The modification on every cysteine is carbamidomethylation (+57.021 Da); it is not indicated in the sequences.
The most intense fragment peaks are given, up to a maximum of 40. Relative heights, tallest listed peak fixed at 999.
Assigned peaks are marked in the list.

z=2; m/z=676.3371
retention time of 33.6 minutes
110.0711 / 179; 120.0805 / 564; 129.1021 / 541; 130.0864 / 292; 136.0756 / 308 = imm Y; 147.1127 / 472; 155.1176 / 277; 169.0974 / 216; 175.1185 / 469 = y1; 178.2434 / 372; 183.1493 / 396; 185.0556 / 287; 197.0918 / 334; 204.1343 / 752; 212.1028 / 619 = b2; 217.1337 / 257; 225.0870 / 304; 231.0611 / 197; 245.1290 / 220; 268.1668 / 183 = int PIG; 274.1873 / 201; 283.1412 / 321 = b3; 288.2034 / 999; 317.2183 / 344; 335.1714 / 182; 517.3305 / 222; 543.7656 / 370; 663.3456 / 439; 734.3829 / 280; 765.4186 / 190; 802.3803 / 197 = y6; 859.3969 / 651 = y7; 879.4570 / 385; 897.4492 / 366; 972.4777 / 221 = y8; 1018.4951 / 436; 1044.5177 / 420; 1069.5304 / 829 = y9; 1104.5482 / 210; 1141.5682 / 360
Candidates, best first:
#1 [+26.0157]-ANAPIGYTAYER [85%]
Precursor error: +2.1 ppm
Intensity explained: 26%
Bond coverage: 6 of 11
Neutral mass: 1350.660 Da

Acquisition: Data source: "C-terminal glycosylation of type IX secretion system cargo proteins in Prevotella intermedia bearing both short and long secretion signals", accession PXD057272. This one is from Prevotella intermedia ATCC 25611 = DSM 20706. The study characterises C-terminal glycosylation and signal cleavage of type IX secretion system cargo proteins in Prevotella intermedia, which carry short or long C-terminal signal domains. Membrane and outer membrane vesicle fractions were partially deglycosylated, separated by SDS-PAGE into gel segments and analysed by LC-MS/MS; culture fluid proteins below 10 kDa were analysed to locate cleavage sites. The sample: strain: ATCC 25611; medium: brain-heart infusion and tryptic soy broth with hemin, vitamin K and cysteine; time: 24 h growth. Peptides were produced with trypsin as the protease. Spectra were acquired on Orbitrap Fusion Lumos.